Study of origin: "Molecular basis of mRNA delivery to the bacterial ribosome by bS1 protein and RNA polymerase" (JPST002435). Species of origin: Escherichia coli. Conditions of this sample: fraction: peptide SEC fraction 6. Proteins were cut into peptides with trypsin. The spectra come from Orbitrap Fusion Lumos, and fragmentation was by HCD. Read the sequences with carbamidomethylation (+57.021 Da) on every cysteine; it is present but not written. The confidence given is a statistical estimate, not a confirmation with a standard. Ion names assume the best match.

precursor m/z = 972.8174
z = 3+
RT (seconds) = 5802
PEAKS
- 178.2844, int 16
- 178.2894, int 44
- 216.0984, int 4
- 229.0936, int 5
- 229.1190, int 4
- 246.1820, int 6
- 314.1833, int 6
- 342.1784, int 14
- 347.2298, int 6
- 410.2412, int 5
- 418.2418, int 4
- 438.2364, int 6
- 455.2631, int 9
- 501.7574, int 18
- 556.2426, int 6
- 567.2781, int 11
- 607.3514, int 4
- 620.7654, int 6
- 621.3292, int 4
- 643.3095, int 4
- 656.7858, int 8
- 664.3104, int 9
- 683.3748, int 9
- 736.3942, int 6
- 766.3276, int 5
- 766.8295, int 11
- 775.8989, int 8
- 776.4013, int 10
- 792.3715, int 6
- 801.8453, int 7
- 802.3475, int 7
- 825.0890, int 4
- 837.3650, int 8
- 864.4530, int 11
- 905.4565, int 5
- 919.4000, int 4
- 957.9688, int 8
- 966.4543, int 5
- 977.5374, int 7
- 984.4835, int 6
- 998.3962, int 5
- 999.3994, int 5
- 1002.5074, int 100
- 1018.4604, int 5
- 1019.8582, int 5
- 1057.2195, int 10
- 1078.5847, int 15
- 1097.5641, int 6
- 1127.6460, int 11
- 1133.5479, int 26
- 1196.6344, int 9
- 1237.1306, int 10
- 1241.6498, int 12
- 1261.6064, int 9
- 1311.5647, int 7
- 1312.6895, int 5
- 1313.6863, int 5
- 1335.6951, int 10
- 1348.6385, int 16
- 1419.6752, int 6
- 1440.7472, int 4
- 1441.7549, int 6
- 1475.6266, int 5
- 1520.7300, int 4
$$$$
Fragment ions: 418.2418 -> y4 | 664.3104 -> y6 +MD | 792.3715 -> y7 +Q | 905.4565 -> y8 +L | 1002.5074 -> y9 +P | 501.7574 -> y9^2 | 1133.5479 -> y10 +M | 567.2781 -> y10^2 | 1261.6064 -> y11 +Q | 1348.6385 -> y12 +S | 1419.6752 -> y13 +A | 1520.7300 -> y14 +T | 229.0936 -> b3 +GGN | 342.1784 -> b4 +L | 455.2631 -> b5 +I | 683.3748 -> b7 +DL | 984.4835 -> b9 +DW | 1097.5641 -> b10 +L | 1196.6344 -> b11 +V | 957.9688 -> y18-18^2 | 438.2364 -> b5-17 | 314.1833 -> a4 | 216.0984 -> SQ internal | 229.1190 -> ID internal
Suggested sequence: GGNLIDLDWLVEATASQMPLQMDTAAR
ID confidence: almost certain, 99%
Modified residues: none
Calculated monoisotopic mass: 2915.4157 Da
Share of listed intensity explained: 48%
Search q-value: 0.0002
Source protein: Uncharacterized protein YjjU (yjjU, P39407)
Position in protein: 100-126
Observed mass: 2915.430 Da
Stretches of unproven order: G1-N3, D6-L7, D8-W9, E12-A13, M22-D23, T24-R27